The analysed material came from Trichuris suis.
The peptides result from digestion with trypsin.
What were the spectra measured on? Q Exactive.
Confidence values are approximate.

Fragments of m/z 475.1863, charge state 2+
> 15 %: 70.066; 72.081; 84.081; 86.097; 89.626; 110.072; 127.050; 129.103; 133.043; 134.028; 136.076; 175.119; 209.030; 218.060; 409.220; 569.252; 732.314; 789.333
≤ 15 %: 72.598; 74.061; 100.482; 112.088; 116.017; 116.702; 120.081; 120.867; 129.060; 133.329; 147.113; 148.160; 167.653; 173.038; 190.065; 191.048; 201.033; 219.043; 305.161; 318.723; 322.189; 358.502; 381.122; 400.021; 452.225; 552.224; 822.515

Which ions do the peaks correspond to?
175.119 → y1 +R
322.189 → y2 +F
409.220 → y3 +S
569.252 → y4 +C[Carbamidomethyl]
732.314 → y5 +Y
789.333 → y6 +G
218.060 → b2 +C[Carbamidomethyl]G
381.122 → b3 +Y
305.161 → y2-NH3
552.224 → y4-NH3
133.043 → a1
190.065 → a2
112.088 → Imm-R-NH3
120.081 → Imm-F
136.076 → Imm-Y

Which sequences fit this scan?
* C[Carbamidomethyl]GYC[Carbamidomethyl]SFR - 99%

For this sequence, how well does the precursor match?
Theory gives m/z 475.1864; the error is then -0.2 ppm.

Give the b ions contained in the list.
b2 and b3.

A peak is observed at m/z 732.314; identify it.
For m/z 732.314, the assignment is y5: the last 5 residues (YCSFR), charge 1+.

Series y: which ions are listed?
y1, y2, y3, y4, y5 and y6.